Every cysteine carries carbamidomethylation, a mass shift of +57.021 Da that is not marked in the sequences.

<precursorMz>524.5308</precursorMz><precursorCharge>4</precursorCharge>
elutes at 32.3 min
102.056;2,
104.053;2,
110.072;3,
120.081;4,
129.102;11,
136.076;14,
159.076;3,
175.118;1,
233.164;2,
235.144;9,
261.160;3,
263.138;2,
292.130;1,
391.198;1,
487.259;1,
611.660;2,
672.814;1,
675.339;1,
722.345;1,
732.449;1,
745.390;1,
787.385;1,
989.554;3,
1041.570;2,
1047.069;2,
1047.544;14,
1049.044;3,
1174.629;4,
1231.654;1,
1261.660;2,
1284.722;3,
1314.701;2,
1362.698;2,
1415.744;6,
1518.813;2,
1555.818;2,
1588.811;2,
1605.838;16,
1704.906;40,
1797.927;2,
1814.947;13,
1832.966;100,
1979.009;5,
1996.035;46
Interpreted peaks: 1832.966 y19, 1996.035 y20, 1704.906 y18, 1605.838 y17, 136.076 Imm-Y, 1814.947 y19-H2O, 235.144 a2, 1979.009 y20-NH3, 1174.629 y13, 989.554 y10, 263.138 b2, 1362.698 y15, 1588.811 y17-NH3, 1518.813 y16, 1261.660 y14, 611.660 y19^3+, 391.198 b3, 745.390 y7-NH3, 175.118 y1, 292.130 int. YQ
Ranking:
1. VYQVSRTSGGAGGLGSLRSSR [99%]
Cleavages seen: 10 of 20 | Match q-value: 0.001 | Species: Mus musculus | Neutral mass: 2094.094 Da | Stretches of unproven order: G9-A11, G12-S20

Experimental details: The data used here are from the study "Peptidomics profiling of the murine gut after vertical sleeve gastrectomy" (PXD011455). The sample derives from Mus musculus. The sample: extract: 80% acetonitrile supernatant, HLB solid phase extraction, reduced and alkylated peptides. Enzyme: none (no digestion step). Instrument for these spectra: Q Exactive.